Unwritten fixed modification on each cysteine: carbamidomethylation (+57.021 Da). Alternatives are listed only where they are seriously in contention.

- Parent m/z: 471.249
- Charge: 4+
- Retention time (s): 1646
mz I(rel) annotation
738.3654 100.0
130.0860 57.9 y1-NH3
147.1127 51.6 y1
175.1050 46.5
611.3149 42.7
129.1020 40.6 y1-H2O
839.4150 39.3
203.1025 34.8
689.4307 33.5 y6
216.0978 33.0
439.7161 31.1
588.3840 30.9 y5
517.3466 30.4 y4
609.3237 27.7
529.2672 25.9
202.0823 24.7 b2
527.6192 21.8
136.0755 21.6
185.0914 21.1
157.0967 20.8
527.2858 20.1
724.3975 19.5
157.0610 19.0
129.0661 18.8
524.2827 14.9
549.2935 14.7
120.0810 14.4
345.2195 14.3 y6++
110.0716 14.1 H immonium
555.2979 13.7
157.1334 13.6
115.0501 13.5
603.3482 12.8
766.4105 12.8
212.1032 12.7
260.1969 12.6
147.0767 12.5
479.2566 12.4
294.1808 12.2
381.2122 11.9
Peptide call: SNQVEHLQQETATLRK (90%)
Modifications: none; Intensity explained: 29%; Protein's organism: Mus musculus; Order taken from the database: S1-N2, Q3-E10, T13-R15

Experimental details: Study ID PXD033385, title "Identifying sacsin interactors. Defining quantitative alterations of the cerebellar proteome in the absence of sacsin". Species in the dataset: Homo sapiens and Mus musculus. Sample details: strain: C57BL/6; material: cerebellum; genotype: Sacs knockout; extract: whole tissue lysate (8 M urea); method: Orbitrap Exploris 480. Digested with trypsin. Fragmentation method: HCD.